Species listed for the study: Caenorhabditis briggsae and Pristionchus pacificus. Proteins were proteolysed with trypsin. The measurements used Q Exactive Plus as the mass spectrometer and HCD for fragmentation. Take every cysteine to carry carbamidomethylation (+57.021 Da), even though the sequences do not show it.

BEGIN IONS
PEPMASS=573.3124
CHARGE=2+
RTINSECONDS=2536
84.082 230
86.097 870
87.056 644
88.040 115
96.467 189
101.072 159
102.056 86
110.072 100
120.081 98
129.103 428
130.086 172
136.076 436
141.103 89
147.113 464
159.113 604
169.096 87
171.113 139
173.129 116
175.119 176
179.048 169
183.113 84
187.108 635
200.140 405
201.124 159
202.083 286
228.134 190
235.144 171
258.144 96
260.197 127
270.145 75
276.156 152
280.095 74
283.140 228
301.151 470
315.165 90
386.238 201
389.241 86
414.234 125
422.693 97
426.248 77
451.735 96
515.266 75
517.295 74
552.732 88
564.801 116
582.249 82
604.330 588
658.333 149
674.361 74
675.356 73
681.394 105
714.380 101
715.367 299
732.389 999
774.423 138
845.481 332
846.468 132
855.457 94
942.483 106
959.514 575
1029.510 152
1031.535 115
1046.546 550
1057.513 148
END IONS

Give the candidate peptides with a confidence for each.
VSNIQSQLEK (confidence 99%)

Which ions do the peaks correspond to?
imm(K-NH3) (84.082), imm(L/I) (86.097), imm(N) (87.056), imm(Q) (101.072), imm(E) (102.056), y1-H2O (129.103), y1-NH3 (130.086), y1 (147.113), a2 (159.113), b2-H2O (169.096), b2 (187.108), int(NI-CO) (200.140), int(SN) (202.083), int(NI) (228.134), y2-H2O (258.144), y2 (276.156), b3-H2O (283.140), b3 (301.151), int(SNI) (315.165), a4 (386.238), y3 (389.241), b4 (414.234), y9-NH3++ (515.266), y4 (517.295), prec-NH3++ (564.801), y5 (604.330), y6-H2O (714.380), y6-NH3 (715.367), y6 (732.389), y7 (845.481), y8-NH3 (942.483), y8 (959.514), y9-NH3 (1029.510), y9 (1046.546)

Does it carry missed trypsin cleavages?
It has none.

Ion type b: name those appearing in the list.
b2, b3 and b4.

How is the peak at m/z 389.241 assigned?
mz=389.241; ion=y3; description=the last 3 residues (LEK), charge 1+